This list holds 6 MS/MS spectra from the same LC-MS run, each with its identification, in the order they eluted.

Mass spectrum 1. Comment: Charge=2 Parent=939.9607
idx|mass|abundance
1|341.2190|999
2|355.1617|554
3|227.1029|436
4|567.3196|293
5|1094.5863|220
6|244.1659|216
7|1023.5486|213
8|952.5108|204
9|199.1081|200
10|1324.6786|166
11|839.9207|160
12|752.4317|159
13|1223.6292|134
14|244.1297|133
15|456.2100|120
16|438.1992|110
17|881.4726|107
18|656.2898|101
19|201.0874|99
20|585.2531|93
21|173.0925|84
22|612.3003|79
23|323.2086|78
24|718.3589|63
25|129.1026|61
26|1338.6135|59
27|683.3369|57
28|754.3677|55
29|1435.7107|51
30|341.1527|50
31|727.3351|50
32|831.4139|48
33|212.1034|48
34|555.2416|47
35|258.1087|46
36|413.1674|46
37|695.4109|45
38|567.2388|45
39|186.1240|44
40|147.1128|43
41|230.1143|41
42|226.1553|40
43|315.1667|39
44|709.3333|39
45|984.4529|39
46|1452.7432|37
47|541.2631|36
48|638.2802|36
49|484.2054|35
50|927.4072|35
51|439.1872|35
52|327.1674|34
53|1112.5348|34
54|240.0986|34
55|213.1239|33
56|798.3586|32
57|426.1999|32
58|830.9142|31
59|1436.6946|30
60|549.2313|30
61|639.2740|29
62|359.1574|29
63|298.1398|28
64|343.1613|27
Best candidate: AEPEQTEAAAEGKPEPPK (confidence 0.99)
Fragment assignments:
- 129.1026: y1-H2O
- 147.1128: y1
- 173.0925: a2
- 186.1240: internal GK
- 199.1081: internal EP-CO
- 201.0874: b2
- 212.1034: internal QT-H2O
- 226.1553: y2-H2O
- 227.1029: internal EP
- 230.1143: internal QT
- 240.0986: internal EQ-H2O
- 244.1659: y2
- 258.1087: internal EQ
- 298.1398: b3
- 315.1667: internal EGK
- 323.2086: y3-H2O
- 341.2190: y3
- 343.1613: internal EAAA
- 355.1617: internal PEQ
- 359.1574: internal EQT
- 456.2100: internal PEQT
- 484.2054: internal EPEQ
- 555.2416: b5
- 567.3196: y5
- 585.2531: internal PEQTE
- 638.2802: b6-H2O
- 656.2898: b6
- 695.4109: y6
- 718.3589: y14-NH3²⁺
- 752.4317: y7
- 830.9142: y16-H2O²⁺
- 831.4139: y16-NH3²⁺
- 839.9207: y16²⁺
- 881.4726: y8
- 927.4072: b9
- 952.5108: y9
- 1023.5486: y10
- 1094.5863: y11
- 1223.6292: y12
- 1324.6786: y13
- 1435.7107: y14-NH3
- 1452.7432: y14

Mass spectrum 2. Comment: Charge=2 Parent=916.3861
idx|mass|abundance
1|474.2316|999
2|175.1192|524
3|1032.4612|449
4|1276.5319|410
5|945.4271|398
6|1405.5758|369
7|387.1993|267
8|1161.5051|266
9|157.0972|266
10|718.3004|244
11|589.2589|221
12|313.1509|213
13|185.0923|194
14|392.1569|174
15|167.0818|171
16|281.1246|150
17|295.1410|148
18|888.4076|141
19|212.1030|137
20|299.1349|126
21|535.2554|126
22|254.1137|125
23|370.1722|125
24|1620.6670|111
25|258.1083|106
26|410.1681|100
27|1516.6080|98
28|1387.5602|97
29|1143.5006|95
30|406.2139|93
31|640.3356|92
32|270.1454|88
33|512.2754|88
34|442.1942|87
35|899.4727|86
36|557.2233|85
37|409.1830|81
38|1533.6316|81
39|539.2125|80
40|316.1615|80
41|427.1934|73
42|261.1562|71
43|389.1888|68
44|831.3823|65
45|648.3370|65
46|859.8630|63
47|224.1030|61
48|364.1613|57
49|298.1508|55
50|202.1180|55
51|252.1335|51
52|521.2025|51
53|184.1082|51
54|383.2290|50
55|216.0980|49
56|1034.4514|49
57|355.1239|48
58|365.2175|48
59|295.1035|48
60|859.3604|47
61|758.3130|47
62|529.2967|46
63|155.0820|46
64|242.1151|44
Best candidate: GGPSQEDESGGIEDSPDR (confidence 0.99)
Fragment assignments:
- 155.0820: internal GP
- 157.0972: internal PS-CO
- 167.0818: internal PS-H2O
- 175.1192: y1
- 184.1082: a3
- 185.0923: internal PS
- 212.1030: b3
- 216.0980: internal SQ
- 224.1030: internal GPS-H2O
- 242.1151: internal GPS
- 258.1083: internal QE
- 281.1246: b4-H2O
- 295.1410: internal PSQ-H2O
- 299.1349: b4
- 313.1509: internal PSQ
- 370.1722: y3-NH3
- 387.1993: y3
- 409.1830: b5-H2O
- 410.1681: b5-NH3
- 427.1934: b5
- 442.1942: internal PSQE
- 474.2316: y4
- 539.2125: b6-NH3
- 557.2233: internal PSQED
- 589.2589: y5
- 718.3004: y6
- 758.3130: y14-H2O²⁺
- 831.3823: y7
- 859.3604: y16²⁺
- 859.8630: y16²⁺ iso1
- 888.4076: y8
- 945.4271: y9
- 1032.4612: y10
- 1143.5006: y11-H2O
- 1161.5051: y11
- 1276.5319: y12
- 1387.5602: y13-H2O
- 1405.5758: y13
- 1516.6080: y14-NH3
- 1533.6316: y14
- 1620.6670: y15

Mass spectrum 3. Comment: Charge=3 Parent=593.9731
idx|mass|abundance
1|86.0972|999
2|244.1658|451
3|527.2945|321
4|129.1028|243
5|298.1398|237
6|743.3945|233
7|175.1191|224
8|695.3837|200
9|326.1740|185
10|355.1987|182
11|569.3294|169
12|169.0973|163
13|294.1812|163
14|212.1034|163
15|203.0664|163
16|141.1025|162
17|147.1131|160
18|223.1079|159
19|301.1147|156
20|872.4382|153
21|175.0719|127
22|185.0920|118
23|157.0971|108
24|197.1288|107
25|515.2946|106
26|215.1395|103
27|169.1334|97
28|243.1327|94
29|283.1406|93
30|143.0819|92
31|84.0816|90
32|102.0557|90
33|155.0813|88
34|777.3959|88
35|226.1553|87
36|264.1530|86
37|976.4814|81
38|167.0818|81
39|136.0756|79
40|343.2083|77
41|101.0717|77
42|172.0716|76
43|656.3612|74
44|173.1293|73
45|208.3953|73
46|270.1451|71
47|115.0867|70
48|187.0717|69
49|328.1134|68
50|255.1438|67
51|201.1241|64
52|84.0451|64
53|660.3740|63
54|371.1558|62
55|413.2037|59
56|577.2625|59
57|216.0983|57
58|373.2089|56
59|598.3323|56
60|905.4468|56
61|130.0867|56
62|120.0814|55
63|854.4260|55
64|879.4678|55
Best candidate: AAAGLQSGSASPSPAPSPAR (confidence 0.90)
Fragment assignments:
- 84.0451: imm. Q-NH3
- 86.0972: imm. L/I
- 101.0717: imm. Q
- 115.0867: a2
- 143.0819: b2
- 175.1191: y1
- 216.0983: internal GSA
- 255.1438: y5-H2O²⁺
- 264.1530: y5²⁺
- 343.2083: y3
- 527.2945: y5
- 598.3323: y6
- 695.3837: y7
- 879.4678: y9
Likely interfering peptide: DSLESSPVEPK, 2+, precursor 594.30. Ions: y1 147.1131, b2 203.0664, y2 244.1658, y3 373.2089, y5 569.3294, y6 656.3612, y7 743.3945, y8 872.4382

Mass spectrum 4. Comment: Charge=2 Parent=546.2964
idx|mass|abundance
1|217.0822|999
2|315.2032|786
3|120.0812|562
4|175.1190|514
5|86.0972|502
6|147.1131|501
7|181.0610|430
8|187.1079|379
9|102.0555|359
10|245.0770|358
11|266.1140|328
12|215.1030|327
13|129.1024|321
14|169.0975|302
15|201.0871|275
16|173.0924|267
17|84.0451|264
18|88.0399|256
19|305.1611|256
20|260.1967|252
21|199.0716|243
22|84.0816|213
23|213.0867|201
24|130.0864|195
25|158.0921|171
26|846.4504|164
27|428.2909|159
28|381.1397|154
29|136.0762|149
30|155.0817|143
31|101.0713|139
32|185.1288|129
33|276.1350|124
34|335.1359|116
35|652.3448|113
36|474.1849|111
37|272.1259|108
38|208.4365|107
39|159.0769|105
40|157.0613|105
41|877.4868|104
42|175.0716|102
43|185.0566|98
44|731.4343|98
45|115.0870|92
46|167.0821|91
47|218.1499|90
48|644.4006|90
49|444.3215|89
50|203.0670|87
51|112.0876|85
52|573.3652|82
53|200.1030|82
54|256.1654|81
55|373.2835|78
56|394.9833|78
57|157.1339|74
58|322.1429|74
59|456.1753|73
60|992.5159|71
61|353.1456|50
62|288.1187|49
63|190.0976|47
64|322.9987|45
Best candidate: VDSSFQLPAK (confidence 0.99)
Fragment assignments:
- 84.0451: imm. Q-NH3
- 84.0816: imm. K-NH3
- 86.0972: imm. L/I
- 88.0399: imm. D
- 101.0713: imm. Q
- 120.0812: imm. F
- 129.1024: y1-H2O
- 130.0864: y1-NH3
- 147.1131: y1
- 187.1079: a2
- 215.1030: b2
- 218.1499: y2
- 315.2032: y3
- 322.1429: internal SSF
- 428.2909: y4
- 877.4868: y8
- 992.5159: y9
Likely interfering peptide: DEDSAEALLK, 2+, precursor 545.77. Ions: b2 245.0770, y2 260.1967, y3 373.2835, y4 444.3215, y5 573.3652, y6 644.4006, y7 731.4343

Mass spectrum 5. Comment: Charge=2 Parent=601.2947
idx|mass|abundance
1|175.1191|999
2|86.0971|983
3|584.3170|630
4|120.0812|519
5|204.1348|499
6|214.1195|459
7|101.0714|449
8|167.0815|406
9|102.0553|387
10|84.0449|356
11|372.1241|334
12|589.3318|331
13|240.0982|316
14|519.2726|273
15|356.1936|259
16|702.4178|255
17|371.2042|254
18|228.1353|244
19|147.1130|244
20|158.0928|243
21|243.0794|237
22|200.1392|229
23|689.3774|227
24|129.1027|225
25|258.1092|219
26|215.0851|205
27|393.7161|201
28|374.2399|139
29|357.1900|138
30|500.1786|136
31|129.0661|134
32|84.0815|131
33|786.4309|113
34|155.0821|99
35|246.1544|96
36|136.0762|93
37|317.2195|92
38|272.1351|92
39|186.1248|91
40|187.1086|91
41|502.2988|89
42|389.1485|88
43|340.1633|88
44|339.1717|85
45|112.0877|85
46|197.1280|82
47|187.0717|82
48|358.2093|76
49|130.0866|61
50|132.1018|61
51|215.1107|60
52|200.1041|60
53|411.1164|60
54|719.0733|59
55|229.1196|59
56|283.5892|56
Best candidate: [Gln->pyro-Glu]-QMEQLSGAGLGK (confidence 0.99)
Fragment assignments:
- 84.0449: a1
- 84.0815: imm. K-NH3
- 86.0971: imm. L/I
- 101.0714: imm. Q
- 102.0553: imm. E
- 129.1027: y1-H2O
- 130.0866: y1-NH3
- 147.1130: y1
- 186.1248: y2-H2O
- 187.1086: y2-NH3
- 204.1348: y2
- 215.0851: a2
- 228.1353: internal GLG
- 243.0794: b2
- 317.2195: y3
- 372.1241: b3
- 374.2399: y4
- 389.1485: internal MEQ
- 500.1786: b4
- 502.2988: y6
- 589.3318: y7
- 702.4178: y8

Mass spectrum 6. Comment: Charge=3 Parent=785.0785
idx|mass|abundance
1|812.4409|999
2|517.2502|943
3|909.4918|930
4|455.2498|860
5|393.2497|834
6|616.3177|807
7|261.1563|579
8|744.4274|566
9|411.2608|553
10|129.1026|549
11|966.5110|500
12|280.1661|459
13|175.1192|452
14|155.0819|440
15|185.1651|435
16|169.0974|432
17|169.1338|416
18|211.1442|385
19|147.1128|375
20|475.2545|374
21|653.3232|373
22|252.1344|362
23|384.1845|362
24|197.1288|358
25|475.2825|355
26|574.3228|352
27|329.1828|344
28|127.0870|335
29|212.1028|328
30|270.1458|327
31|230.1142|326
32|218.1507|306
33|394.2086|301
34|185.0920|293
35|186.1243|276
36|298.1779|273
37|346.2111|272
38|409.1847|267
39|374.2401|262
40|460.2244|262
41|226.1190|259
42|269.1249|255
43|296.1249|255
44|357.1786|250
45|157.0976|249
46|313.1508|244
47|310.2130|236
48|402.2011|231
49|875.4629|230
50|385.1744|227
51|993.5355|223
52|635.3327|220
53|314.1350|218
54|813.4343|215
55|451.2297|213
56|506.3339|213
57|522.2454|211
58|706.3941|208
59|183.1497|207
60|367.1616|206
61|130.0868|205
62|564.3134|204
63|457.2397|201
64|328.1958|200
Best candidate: GVVGPGPAAIAAPGGGGTGPPVVGGGGGGR (confidence 0.90)
Fragment assignments:
- 129.1026: a2
- 157.0976: b2
- 175.1192: y1
- 212.1028: internal GPG
- 226.1190: internal GPA
- 252.1344: internal PGP
- 269.1249: internal PGGG
- 313.1508: internal GTGP
- 393.2497: internal PPVV
- 394.2086: internal PGPAA
- 455.2498: y11²⁺
- 460.2244: y6
- 517.2502: y7
- 564.3134: b7
- 616.3177: y8
- 706.3941: b9
- 812.4409: y10
- 909.4918: y11
- 966.5110: y12
Likely interfering peptide: QTTAPATMSTAASGTTMGLVEQAK, 3+, precursor 785.06. Ions: y1 147.1128, y2 218.1507, b2 230.1142, y3 346.2111, b4 402.2011, y4 475.2545, y5 574.3228, y7 744.4274, y8 875.4629

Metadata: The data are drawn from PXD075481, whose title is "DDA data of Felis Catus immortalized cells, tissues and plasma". Sample: Felis catus. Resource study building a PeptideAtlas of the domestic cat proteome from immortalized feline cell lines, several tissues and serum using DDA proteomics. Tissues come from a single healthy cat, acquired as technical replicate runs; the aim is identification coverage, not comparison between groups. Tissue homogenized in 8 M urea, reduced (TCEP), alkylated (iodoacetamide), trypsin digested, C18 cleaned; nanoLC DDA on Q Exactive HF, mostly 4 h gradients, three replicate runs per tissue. Sample conditions: material: brain tissue; health: healthy. The protease used was trypsin. How were the spectra acquired? On Q Exactive HF, using HCD.